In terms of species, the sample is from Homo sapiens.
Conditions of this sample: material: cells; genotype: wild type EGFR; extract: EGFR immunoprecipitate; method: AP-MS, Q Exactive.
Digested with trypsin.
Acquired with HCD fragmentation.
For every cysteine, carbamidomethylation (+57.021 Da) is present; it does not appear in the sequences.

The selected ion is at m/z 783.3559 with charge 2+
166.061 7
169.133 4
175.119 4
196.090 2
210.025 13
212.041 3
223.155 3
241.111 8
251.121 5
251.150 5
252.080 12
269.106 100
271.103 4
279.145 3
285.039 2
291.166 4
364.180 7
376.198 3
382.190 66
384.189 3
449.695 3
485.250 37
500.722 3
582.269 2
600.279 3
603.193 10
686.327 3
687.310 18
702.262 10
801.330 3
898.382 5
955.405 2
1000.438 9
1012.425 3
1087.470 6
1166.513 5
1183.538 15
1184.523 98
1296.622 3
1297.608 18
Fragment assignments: 175.12 [y1] | 223.16 [int(HL-CO)] | 241.11 [a2] | 251.15 [int(HL)] | 269.11 [b2] | 364.18 [b3-H2O] | 382.19 [b3] | 485.25 [y3] | 500.72 [y8++] | 582.27 [y4-H2O] | 600.28 [y4] | 687.31 [y5] | 1000.44 [y8] | 1087.47 [y9] | 1166.51 [y10-H2O] | 1184.52 [y10] | 1297.61 [y11]
Best hit: MHLPSPTDSN[Deamidated]FYR
Est. probability: 99%
Formula: C69H100N18O22S; Error: -0.5 ppm; Matched intensity: 76%; From protein: Epidermal growth factor receptor (EGFR, P00533)